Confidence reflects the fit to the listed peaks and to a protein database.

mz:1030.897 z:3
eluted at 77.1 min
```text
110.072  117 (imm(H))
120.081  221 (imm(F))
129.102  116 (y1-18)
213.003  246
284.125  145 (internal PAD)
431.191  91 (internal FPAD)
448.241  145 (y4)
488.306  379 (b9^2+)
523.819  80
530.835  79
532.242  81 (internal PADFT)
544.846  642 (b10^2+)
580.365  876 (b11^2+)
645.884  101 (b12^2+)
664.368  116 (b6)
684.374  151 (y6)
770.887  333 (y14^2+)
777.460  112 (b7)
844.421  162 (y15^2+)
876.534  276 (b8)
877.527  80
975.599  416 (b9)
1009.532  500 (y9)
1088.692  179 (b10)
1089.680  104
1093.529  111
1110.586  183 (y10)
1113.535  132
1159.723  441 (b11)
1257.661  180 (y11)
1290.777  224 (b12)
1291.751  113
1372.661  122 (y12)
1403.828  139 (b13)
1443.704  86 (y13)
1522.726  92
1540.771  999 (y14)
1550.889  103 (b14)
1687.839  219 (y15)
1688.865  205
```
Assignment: ILSHNVIVVIAMLFPADFTPEVHVSVDK
Match confidence: almost certain
Modified residues: none
Elemental formula: C144H228N34O39S
Share of listed intensity explained: 86%
Residues the ladder does not order: I1-V6, P20-V22, H23-V24, S25-K28

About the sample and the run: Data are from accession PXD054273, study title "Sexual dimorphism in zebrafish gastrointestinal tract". Sample organism: Danio rerio. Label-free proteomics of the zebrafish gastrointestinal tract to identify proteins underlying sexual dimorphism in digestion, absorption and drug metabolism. Sample details: material: gastrointestinal tract. Proteolytic enzyme: trypsin. Setup: Q Exactive HF, HCD.